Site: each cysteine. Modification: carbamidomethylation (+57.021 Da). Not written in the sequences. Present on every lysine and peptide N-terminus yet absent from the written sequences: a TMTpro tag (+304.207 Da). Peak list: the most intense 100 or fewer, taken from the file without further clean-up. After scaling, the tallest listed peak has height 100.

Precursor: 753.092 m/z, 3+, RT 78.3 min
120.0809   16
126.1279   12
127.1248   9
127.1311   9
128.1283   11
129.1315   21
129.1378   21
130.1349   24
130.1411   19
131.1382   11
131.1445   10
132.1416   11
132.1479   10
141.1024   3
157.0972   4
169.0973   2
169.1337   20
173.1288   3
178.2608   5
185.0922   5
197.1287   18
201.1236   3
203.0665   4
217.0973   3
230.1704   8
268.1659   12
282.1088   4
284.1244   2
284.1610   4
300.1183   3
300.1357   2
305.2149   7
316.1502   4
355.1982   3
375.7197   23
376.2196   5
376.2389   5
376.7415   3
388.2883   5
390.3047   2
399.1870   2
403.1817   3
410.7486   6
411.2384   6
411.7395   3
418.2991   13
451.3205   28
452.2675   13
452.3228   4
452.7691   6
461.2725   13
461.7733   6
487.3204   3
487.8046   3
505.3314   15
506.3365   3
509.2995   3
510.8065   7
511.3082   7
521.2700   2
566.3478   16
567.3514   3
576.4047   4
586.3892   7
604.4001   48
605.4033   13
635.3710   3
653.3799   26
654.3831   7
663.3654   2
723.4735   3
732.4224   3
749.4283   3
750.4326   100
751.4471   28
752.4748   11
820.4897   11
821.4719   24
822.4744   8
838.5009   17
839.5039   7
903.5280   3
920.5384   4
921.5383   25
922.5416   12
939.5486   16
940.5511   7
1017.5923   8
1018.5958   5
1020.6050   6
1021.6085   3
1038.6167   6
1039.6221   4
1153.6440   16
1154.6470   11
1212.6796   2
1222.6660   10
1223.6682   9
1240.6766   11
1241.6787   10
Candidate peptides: {"LSVFSTVDSPVAPSDK": 0.99}
Modified residues: only the fixed ones
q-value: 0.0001
Protein's organism: Mus musculus
Order taken from the database: F4-S5
What each peak is: 451.3205 y1, 566.3478 y2, 653.3799 y3, 750.4326 y4, 375.7197 y4^2, 821.4719 y5, 411.2384 y5^2, 920.5384 y6, 1017.5923 y7, 509.2995 y7^2, 418.2991 b1, 505.3314 b2, 604.4001 b3, 838.5009 b5, 939.5486 b6, 1038.6167 b7, 1153.6440 b8, 1240.6766 b9, 635.3710 y3-H2O, 732.4224 y4-H2O, 487.3204 b2-H2O, 586.3892 b3-H2O, 820.4897 b5-H2O, 921.5383 b6-H2O, 1020.6050 b7-H2O, 1222.6660 b9-H2O, 390.3047 a1, 576.4047 a3, 1212.6796 a9, 141.1024 internal-AP-CO, 157.0972 internal-SP-CO, 169.0973 internal-AP, 169.1337 internal-PV-CO, 173.1288 internal-TV-CO, 185.0922 internal-SP, 197.1287 internal-PV, 201.1236 internal-TV, 203.0665 internal-DS, 268.1659 internal-PVA, 282.1088 internal-DSP-H2O, 284.1610 internal-SPV, 300.1183 internal-DSP, 316.1502 internal-TVD, 355.1982 internal-SPVA, 399.1870 internal-VDSP, 403.1817 internal-STVD, 120.0809 immonium F, 305.2149 intact tag, 126.1279 tag reporter, 127.1248 tag reporter, 127.1311 tag reporter, 128.1283 tag reporter, 129.1315 tag reporter, 129.1378 tag reporter, 130.1349 tag reporter, 130.1411 tag reporter, 131.1382 tag reporter, 131.1445 tag reporter, 132.1416 tag reporter, 132.1479 tag reporter, 376.2196 y4^2 isotope, 411.7395 y5^2 isotope, 452.3228 y1 isotope, 506.3365 b2 isotope, 567.3514 y2 isotope, 605.4033 b3 isotope, 654.3831 y3 isotope, 822.4744 y5 isotope, 839.5039 b5 isotope, 922.5416 b6-H2O isotope, 940.5511 b6 isotope, 1018.5958 y7 isotope, 1021.6085 b7-H2O isotope, 1039.6221 b7 isotope, 1154.6470 b8 isotope, 1223.6682 b9-H2O isotope, 1241.6787 b9 isotope

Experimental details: The analysed material came from Mus musculus. Sample conditions: material: heart. enzyme=trypsin. Fragmentation by HCD; spectra measured on Orbitrap Fusion Lumos.